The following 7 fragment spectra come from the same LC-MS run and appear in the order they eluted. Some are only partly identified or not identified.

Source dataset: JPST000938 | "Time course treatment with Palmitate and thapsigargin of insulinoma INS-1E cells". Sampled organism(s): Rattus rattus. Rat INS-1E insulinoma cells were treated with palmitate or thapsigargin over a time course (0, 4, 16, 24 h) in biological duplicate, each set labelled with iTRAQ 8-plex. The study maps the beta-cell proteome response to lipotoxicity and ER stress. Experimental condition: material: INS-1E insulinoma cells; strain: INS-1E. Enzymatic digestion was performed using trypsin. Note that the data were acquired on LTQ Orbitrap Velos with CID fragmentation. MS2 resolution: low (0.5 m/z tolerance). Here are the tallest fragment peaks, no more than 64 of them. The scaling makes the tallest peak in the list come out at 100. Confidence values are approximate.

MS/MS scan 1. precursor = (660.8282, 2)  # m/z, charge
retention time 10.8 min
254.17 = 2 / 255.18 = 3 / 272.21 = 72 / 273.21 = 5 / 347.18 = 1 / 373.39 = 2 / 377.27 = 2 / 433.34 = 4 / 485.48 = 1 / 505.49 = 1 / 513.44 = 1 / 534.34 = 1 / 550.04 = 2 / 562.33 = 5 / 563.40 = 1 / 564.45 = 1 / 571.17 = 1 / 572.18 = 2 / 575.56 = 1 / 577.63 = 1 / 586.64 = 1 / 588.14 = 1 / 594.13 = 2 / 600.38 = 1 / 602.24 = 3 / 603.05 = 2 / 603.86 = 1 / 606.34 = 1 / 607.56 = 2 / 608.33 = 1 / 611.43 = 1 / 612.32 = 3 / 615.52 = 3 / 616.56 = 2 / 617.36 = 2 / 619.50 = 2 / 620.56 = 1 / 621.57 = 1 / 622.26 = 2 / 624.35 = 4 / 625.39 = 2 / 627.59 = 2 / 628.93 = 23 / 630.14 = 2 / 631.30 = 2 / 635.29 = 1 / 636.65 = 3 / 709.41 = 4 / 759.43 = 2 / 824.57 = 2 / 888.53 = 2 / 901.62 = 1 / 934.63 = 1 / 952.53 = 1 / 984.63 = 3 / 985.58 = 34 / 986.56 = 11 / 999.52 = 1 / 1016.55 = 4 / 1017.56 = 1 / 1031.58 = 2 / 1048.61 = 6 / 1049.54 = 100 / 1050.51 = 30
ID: [iTRAQ8plex]-QEM[Oxidation]PQDPR, 75%
Fragment matches: 1049.54 b6; 272.21 y2; 1050.51 b6 isotope; 562.33 b2; 709.41 b3; 433.34 b1; 255.18 y2-NH3; 612.32 y5; 759.43 y6; 254.17 y2-H2O; 888.53 y7; 563.40 b2 isotope

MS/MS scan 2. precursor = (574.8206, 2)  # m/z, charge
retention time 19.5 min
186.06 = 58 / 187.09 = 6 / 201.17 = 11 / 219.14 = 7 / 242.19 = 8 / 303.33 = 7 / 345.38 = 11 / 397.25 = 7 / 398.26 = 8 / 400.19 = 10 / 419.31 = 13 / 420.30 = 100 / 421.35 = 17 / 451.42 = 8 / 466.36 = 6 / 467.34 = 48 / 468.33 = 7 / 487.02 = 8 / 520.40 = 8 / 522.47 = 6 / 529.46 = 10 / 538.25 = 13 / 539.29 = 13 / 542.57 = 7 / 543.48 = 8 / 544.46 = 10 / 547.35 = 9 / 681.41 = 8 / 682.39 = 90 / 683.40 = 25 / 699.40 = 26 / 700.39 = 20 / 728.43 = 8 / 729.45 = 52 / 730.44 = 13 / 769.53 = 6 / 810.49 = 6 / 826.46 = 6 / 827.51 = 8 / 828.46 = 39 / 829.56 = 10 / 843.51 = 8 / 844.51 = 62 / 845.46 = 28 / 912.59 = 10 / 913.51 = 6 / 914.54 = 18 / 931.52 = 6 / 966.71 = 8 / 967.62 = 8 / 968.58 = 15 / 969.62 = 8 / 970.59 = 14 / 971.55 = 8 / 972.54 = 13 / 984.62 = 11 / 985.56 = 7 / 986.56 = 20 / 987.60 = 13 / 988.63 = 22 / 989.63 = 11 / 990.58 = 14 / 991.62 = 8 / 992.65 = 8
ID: unknown

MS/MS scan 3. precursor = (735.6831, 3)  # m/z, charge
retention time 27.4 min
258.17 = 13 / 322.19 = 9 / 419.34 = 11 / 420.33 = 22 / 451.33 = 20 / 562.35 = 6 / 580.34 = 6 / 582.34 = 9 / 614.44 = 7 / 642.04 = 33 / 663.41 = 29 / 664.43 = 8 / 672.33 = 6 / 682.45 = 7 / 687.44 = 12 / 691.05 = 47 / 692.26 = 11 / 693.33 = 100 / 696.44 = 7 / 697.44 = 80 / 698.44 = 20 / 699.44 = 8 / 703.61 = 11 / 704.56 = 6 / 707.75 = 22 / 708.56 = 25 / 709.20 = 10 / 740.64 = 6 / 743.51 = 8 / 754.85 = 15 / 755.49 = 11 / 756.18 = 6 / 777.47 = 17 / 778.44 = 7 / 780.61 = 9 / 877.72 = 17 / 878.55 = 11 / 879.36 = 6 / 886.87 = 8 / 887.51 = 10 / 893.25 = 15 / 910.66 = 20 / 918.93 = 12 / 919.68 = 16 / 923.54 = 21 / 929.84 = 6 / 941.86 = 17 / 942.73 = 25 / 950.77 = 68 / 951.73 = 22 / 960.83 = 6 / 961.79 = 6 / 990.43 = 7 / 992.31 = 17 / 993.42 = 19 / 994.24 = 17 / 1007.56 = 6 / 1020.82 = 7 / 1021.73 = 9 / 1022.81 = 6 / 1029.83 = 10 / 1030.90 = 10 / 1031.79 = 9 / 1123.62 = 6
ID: no confident match

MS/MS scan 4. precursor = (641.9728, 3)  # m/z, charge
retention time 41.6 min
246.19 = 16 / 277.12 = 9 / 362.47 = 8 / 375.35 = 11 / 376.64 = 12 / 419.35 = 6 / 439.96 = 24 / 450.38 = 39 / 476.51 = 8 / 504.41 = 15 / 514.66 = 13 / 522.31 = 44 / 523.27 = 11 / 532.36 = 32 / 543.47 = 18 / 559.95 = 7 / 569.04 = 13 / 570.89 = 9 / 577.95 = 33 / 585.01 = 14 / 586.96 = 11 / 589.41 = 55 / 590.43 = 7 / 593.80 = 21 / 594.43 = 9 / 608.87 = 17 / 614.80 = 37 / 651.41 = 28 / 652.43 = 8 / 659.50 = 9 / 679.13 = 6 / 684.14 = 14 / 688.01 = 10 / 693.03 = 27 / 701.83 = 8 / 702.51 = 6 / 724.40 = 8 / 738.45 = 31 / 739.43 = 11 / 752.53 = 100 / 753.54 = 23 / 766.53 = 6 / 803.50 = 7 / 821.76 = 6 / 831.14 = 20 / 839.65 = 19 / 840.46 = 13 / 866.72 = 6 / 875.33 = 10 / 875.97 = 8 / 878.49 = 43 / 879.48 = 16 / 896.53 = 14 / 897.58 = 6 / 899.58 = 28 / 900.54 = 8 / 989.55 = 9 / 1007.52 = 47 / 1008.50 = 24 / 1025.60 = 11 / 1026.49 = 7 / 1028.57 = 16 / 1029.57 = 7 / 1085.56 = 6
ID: [iTRAQ8plex]-GGLGYM[Oxidation]EGTSEFEAR, 99%
Elemental formula: C75[13C]7H126N21[15N]O29S
Precursor mass error: -1.1 ppm
Intensity explained: 65%
Fragment matches: 752.53 b5; 589.41 b4; 522.31 y4; 450.38 b6++; 577.95 y10-H2O++; 532.36 b3; 738.45 y6; 651.41 y5; 899.58 b6; 693.03 b11-H2O++; 439.96 y8-H2O++; 593.80 b9++; 831.14 b13-H2O++; 543.47 b8++; 1028.57 b7; 246.19 y2; 896.53 y8; 585.01 b9-H2O++; 1025.60 y9; 375.35 y3; 739.43 y6 isotope; 523.27 y4 isotope; 586.96 y10++; 688.01 y12-H2O++; 875.33 b14++; 659.50 y11-H2O++; 701.83 b11++; 362.47 b1; 900.54 b6 isotope; 652.43 y5 isotope; 1026.49 y9 isotope; 1029.57 b7 isotope; 590.43 b4 isotope; 897.58 y8 isotope; 419.35 b2; 766.53 b12-H2O++; 1085.56 b8; 866.72 b14-H2O++

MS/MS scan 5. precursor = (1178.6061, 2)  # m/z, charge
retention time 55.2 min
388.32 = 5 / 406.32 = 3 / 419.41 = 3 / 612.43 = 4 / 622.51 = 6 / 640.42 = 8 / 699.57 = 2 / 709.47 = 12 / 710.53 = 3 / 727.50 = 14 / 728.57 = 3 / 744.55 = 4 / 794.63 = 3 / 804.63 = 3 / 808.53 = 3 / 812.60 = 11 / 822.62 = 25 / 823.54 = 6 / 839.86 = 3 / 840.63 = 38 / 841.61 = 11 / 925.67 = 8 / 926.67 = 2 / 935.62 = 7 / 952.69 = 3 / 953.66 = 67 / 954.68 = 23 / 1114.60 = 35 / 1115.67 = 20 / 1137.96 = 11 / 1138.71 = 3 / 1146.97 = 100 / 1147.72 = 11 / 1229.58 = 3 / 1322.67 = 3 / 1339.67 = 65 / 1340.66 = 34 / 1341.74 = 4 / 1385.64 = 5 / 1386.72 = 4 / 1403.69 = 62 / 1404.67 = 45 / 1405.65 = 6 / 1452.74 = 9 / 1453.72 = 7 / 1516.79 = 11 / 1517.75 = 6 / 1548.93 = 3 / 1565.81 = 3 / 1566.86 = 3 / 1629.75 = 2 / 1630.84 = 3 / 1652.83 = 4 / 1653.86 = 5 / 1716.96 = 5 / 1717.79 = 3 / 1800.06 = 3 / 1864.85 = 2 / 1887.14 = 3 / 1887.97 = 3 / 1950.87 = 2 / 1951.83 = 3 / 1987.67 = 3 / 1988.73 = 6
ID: [iTRAQ8plex]-TSFSLLPQPSSVM[Oxidation]LEEDR, 90%
Elemental formula: C95[13C]7H166N25[15N]O35S
Precursor mass error: +1.8 ppm
Intensity explained: 51%
Fragment matches: 953.66 b6; 1403.69 y12; 1404.67 y12 isotope; 840.63 b5; 822.62 b5-H2O; 954.68 b6 isotope; 727.50 b4; 709.47 b4-H2O; 841.61 b5 isotope; 1516.79 y13; 812.60 a5; 640.42 b3; 925.67 a6; 935.62 b6-H2O; 1517.75 y13 isotope; 622.51 b3-H2O; 1716.96 y15; 1385.64 y12-H2O; 612.43 a3; 406.32 b1; 710.53 b4-H2O isotope; 1548.93 b12; 808.53 y6; 419.41 y3; 1951.83 y17 isotope; 1717.79 y15 isotope; 728.57 b4 isotope; 1630.84 y14 isotope; 1629.75 y14; 1950.87 y17; 699.57 a4

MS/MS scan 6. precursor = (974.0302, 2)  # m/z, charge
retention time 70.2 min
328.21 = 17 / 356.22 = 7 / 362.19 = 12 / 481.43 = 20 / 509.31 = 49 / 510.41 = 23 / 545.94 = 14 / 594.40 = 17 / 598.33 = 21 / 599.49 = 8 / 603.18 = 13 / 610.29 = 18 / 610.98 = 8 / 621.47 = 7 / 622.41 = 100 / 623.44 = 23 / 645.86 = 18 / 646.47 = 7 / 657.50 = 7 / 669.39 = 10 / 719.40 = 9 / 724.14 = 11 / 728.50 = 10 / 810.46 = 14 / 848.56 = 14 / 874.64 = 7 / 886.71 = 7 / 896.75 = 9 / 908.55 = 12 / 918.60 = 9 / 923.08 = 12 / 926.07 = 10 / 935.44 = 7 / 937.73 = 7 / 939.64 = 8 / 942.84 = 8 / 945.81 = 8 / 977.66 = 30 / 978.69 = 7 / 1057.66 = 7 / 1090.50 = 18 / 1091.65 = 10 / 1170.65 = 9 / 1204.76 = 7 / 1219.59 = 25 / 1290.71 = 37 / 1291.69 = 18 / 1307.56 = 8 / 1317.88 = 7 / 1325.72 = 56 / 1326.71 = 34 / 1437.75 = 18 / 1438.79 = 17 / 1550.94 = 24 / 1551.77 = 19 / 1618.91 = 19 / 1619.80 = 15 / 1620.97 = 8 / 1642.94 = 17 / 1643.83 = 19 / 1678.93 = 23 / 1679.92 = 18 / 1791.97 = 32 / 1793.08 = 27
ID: [iTRAQ8plex]-GFIPEELEAFIQLH, 99%
Elemental formula: C85[13C]7H139N20[15N]O25
Precursor mass error: +0.1 ppm
Intensity explained: 62%
Fragment matches: 622.41 b3; 1325.72 y11; 509.31 b2; 1290.71 b9; 1326.71 y11 isotope; 1791.97 b13; 977.66 b6; 1793.08 b13 isotope; 1219.59 b8; 1550.94 b11; 1678.93 b12; 623.44 b3 isotope; 481.43 a2; 1551.77 b11 isotope; 1291.69 b9 isotope; 1437.75 b10; 1090.50 b7; 1679.92 b12 isotope; 1438.79 y12; 594.40 a3; 848.56 b5; 362.19 b1; 1091.65 b7 isotope; 728.50 y6; 719.40 b4; 978.69 b6 isotope; 657.50 y5

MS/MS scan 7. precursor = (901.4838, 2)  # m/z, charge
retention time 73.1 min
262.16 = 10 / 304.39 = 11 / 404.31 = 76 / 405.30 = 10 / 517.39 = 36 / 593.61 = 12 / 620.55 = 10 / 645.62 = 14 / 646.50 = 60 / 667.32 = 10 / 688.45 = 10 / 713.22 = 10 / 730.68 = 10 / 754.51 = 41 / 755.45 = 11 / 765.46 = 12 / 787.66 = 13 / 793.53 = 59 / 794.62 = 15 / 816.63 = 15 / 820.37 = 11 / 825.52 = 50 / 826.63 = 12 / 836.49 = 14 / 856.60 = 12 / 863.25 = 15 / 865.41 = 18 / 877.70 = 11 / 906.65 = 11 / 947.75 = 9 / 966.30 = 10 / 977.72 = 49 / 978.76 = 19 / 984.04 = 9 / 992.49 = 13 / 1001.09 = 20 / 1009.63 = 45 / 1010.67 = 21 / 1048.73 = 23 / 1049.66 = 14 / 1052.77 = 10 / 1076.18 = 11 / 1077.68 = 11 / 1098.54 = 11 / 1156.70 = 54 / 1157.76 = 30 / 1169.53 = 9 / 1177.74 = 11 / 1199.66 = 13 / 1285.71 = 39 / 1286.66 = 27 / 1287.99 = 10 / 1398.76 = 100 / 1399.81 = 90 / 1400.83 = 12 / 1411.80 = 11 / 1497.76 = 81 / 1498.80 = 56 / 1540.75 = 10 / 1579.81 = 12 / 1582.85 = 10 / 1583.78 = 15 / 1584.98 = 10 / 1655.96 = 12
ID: [iTRAQ8plex]-VLEFLAASFEESR, 99%
Elemental formula: C75[13C]7H128N19[15N]O25
Precursor mass error: -1.9 ppm
Intensity explained: 62%
Fragment matches: 1398.76 y12; 1399.81 y12 isotope; 404.31 b1; 646.50 b3; 793.53 b4; 1156.70 y10; 825.52 y7; 977.72 b6; 1009.63 y9; 754.51 y6; 1285.71 y11; 517.39 b2; 1157.76 y10 isotope; 1286.66 y11 isotope; 1048.73 b7; 1010.67 y9 isotope; 978.76 b6 isotope; 794.62 b4 isotope; 1049.66 b7 isotope; 826.63 y7 isotope; 906.65 b5; 755.45 y6 isotope; 1411.80 b10; 405.30 b1 isotope; 262.16 y2; 667.32 y5